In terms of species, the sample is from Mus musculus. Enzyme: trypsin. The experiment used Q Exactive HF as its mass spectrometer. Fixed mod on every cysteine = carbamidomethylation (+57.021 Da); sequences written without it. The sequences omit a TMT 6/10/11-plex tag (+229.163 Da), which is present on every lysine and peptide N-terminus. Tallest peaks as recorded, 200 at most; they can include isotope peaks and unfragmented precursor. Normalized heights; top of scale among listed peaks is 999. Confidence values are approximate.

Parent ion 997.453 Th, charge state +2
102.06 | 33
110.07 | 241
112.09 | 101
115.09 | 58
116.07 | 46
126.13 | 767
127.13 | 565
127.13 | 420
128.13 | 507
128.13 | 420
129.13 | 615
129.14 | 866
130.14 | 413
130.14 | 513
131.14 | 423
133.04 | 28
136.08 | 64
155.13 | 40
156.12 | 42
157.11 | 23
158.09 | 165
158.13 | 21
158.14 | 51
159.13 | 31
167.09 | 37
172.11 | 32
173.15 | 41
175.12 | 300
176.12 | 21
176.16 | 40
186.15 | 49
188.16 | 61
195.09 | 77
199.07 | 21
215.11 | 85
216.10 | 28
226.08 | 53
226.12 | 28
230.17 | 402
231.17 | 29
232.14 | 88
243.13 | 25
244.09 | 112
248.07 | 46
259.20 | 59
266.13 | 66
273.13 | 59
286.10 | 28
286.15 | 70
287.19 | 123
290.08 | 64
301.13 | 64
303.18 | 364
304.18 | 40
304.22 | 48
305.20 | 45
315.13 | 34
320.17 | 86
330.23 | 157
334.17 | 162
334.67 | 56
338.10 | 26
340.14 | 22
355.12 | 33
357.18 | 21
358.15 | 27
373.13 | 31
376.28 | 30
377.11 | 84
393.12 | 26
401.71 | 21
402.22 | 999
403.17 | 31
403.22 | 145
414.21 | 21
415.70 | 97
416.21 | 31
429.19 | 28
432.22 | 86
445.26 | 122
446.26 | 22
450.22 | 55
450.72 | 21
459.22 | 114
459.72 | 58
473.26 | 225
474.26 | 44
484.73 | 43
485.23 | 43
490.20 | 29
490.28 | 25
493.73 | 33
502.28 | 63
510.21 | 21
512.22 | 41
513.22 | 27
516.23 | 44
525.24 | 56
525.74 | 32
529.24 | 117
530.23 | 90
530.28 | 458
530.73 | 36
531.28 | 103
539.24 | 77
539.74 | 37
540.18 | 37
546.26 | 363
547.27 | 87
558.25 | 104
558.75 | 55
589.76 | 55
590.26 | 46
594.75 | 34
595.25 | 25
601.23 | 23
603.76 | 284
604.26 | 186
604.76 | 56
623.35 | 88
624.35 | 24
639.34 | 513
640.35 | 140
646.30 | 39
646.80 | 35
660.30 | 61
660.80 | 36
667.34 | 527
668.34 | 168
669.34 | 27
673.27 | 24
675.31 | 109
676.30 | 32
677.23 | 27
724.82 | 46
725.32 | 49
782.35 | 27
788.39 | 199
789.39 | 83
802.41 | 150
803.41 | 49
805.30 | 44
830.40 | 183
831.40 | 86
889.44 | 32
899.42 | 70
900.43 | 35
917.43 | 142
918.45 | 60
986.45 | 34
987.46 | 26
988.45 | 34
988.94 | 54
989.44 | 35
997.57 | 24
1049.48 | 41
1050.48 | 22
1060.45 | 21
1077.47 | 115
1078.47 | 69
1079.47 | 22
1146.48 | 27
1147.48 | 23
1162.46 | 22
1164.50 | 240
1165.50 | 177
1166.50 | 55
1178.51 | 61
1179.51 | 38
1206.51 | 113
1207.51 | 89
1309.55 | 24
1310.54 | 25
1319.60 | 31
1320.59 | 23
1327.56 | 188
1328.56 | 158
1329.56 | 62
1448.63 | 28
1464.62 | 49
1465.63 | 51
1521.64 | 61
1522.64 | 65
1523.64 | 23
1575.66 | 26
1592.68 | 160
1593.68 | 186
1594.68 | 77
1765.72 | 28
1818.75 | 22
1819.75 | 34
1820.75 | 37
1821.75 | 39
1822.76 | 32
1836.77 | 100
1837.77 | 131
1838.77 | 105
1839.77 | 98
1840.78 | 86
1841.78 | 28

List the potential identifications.
- GDAGHYSCEIENEAGR (99%)

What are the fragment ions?
imm E (102.06), imm H (110.07), imm R-17 (112.09), tag reporter (126.13), tag reporter (127.13), tag reporter (127.13), tag reporter (128.13), tag reporter (128.13), tag reporter (129.13), tag reporter (129.14), tag reporter (130.14), tag reporter (130.14), tag reporter (131.14), imm C(cam) (133.04), imm Y (136.08), y1-18 (157.11), y1-17 (158.09), internal-GH-28 (167.09), y1 (175.12), y1 iso1 (176.12), internal-GH (195.09), y2-17 (215.11), internal-EN-28 (216.10), internal-EN-18 (226.08), intact tag (230.17), intact tag iso1 (231.17), y2 (232.14), internal-EI (243.13), internal-EN (244.09), internal-SC (248.07), a1 (259.20), internal-AGH (266.13), internal-HY-28 (273.13), y3-17 (286.15), b1 (287.19), internal-CE (290.08), internal-HY (301.13), y3 (303.18), y3 iso1 (304.18), internal-NEA (315.13), internal-ENE-18 (355.12), internal-IEN (357.18), internal-GHY (358.15), internal-ENE (373.13), internal-SCE (377.11), b2 (402.22), internal-CEI (403.17), b2 iso1 (403.22), y4-18 (414.21), internal-AGHY (429.19), y4 (432.22), a3 (445.26), a3 iso1 (446.26), y8-18^2 (450.22), y8-18^2 iso1 (450.72), y8^2 (459.22), y8^2 iso1 (459.72), b3 (473.26), b3 iso1 (474.26), internal-SCEI (490.20), a4 (502.28), y5-17 (529.24), b8-18^2 (530.23), b4 (530.28), b8-18^2 iso1 (530.73), b4 iso1 (531.28), b8^2 (539.24), b8^2 iso1 (539.74), internal-YSCE (540.18), y5 (546.26), y5 iso1 (547.27), b9-18^2 (594.75), b9-18^2 iso1 (595.25), b9^2 (603.76), b9^2 iso1 (604.26), b9^2 iso2 (604.76), a5 (639.34), a5 iso1 (640.35), b10^2 (660.30), b10^2 iso1 (660.80), b5 (667.34), b5 iso1 (668.34), b5 iso2 (669.34), y6 (675.31), b11^2 (724.82), b11^2 iso1 (725.32), y7 (788.39), y7 iso1 (789.39), a6 (802.41), a6 iso1 (803.41), b6 (830.40), b6 iso1 (831.40), a7 (889.44), b7-18 (899.42), b7-18 iso1 (900.43), b7 (917.43), parent-18^2 (988.45), parent-17^2 (988.94), parent-17^2 iso1 (989.44), b8 (1077.47), b8 iso1 (1078.47), b8 iso2 (1079.47), y10-18 (1146.48), y10-18 iso1 (1147.48), y10 (1164.50), y10 iso1 (1165.50), y10 iso2 (1166.50), a9 (1178.51), a9 iso1 (1179.51), b9 (1206.51), b9 iso1 (1207.51), y11-18 (1309.55), y11-17 (1310.54), b10 (1319.60), b10 iso1 (1320.59), y11 (1327.56), y11 iso1 (1328.56), y11 iso2 (1329.56), b11 (1448.63), y12 (1464.62), y12 iso1 (1465.63), y13 (1521.64), y13 iso1 (1522.64), y13 iso2 (1523.64), y14-17 (1575.66), y14 (1592.68), y14 iso1 (1593.68), y14 iso2 (1594.68)

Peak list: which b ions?
b1, b2, b3, b4, b5, b6, b7, b8, b9, b10 and b11.

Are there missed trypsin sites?
The peptide contains none.

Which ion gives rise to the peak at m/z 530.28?
The annotation at m/z 530.28 is b4, which stands for the first 4 residues (GDAG), charge 1+.